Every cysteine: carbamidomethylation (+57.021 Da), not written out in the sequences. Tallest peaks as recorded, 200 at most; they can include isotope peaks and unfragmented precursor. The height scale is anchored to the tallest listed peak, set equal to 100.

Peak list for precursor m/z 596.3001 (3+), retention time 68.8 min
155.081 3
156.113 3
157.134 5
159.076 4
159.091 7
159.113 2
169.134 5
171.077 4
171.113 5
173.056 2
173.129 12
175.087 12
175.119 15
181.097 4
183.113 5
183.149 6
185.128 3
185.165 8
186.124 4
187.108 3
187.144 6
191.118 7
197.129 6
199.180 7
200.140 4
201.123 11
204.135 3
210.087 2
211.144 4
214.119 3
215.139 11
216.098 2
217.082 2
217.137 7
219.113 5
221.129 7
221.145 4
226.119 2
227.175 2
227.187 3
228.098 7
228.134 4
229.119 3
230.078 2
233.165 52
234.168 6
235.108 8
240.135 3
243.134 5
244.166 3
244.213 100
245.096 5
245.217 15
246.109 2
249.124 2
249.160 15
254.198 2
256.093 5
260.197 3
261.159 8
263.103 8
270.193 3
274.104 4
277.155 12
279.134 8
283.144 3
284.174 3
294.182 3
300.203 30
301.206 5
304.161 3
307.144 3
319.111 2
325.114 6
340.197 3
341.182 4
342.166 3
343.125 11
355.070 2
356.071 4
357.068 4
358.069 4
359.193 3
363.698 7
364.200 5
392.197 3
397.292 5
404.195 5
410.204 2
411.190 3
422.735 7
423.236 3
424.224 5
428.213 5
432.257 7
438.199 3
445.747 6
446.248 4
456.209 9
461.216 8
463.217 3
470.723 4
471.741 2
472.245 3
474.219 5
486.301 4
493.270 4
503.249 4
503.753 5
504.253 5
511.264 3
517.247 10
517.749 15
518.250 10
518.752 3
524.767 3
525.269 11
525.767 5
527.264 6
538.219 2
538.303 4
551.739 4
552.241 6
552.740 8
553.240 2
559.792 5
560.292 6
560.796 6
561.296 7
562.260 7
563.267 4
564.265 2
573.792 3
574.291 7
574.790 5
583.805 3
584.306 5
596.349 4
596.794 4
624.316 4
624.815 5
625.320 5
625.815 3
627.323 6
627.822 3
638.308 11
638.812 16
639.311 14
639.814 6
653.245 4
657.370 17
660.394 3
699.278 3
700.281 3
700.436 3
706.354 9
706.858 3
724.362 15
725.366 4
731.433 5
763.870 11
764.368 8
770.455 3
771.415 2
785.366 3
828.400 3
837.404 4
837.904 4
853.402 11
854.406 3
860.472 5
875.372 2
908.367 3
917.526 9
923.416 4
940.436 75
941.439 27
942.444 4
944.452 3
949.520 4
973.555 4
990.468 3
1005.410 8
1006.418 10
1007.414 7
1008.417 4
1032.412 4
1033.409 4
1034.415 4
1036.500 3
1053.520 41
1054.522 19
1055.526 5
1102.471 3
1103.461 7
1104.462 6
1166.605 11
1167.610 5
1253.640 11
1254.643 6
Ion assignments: y1 +R (175.119), y2 +E (304.161), y3 +K (432.257), y4 +E (561.296), y5 +Y (724.362), y6 +E (853.402), y7 +S (940.436), y7(2+) (470.723), y8 +I (1053.520), y8(2+) (527.264), y9 +L (1166.605), y9(2+) (583.805), y10 +S (1253.640), y10(2+) (627.323), y12(2+) +GT (706.354), y13(2+) +D (763.870), y14(2+) +F (837.404), b2 +LF (261.159), y7-NH3 (923.416), y8-NH3 (1036.500), y14-H2O(2+) (828.400), a2 (233.165), internal GTS-H2O (228.098), internal GTS (246.109), internal DGT-H2O (256.093), internal DGT (274.104), internal GTSL (359.193), a2 13C (234.168), y10(2+) 13C (627.822), y12(2+) 13C (706.858), y5 13C (725.366), y13(2+) 13C (764.368), y14(2+) 13C (837.904), y6 13C (854.406), y7 13C (941.439), y7 13C2 (942.444), y8 13C (1054.522), y8 13C2 (1055.526), y9 13C (1167.610), y10 13C (1254.643)
Leading candidate: LFDGTSLISEYEKER, 99%
Chemical formula: C79H123N19O28; Calculated mass: 1785.8785 Da; Share of listed intensity explained: 31%; Bond coverage: 13 of 14; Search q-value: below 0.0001; Source protein: Thioredoxin, putative (EHI_105860, C4M9H2); Residues: 84-98; Taxon: Entamoeba histolytica; Observed mass: 1785.878 Da

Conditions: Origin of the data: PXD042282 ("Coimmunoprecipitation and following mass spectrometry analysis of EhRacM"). The sample comes from Entamoeba histolytica HM-1:IMSS. Sample details: strain: HM-1:IMSS; material: trophozoites; genotype: empty vector (pEhEx-HA mock); treatment: DSP crosslinking; medium: BIS medium; extract: anti-HA co-immunoprecipitation eluate. The peptides come from proteins digested with trypsin. Instrument: Orbitrap Fusion Lumos.